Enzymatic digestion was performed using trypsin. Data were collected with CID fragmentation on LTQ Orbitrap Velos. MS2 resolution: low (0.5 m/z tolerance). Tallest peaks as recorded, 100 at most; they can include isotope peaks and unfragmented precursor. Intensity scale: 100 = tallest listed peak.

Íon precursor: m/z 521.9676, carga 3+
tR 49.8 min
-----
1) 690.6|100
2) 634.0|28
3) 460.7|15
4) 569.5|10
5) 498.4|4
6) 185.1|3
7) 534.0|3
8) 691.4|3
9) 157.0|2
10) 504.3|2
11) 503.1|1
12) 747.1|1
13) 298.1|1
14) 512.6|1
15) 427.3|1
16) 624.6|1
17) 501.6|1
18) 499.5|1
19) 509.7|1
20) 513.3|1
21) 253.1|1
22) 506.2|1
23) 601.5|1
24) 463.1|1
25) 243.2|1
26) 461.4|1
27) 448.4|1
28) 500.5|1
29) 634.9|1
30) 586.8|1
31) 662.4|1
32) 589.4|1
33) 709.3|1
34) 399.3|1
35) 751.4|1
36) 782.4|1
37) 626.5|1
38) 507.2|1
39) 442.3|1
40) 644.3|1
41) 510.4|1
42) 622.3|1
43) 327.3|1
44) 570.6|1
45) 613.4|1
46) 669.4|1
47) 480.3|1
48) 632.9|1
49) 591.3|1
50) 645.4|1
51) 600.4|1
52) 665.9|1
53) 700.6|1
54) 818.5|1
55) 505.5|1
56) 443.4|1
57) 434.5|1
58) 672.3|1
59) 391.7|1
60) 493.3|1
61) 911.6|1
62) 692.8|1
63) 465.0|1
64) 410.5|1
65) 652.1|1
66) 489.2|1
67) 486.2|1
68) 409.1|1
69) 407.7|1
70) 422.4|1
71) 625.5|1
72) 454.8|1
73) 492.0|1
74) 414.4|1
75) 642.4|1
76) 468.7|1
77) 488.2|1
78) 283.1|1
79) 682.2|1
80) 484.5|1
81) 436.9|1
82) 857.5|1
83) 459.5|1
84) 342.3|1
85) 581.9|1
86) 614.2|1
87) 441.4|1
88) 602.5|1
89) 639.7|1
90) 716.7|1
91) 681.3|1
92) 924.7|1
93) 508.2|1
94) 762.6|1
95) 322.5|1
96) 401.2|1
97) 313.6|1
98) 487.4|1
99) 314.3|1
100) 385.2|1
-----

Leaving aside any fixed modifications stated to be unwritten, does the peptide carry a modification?
No, nothing to report.

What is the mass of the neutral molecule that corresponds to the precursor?
1562.881 Da, obtained as 3 × (m/z − 1.00728).

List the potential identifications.
ALLEAAAYVYPVRK, probability 99%

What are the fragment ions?
690.6 = y12^2; 634.0 = y11^2; 460.7 = y12^3; 569.5 = y10^2 or b6; 185.1 = b2; 534.0 = y9^2; 157.0 = a2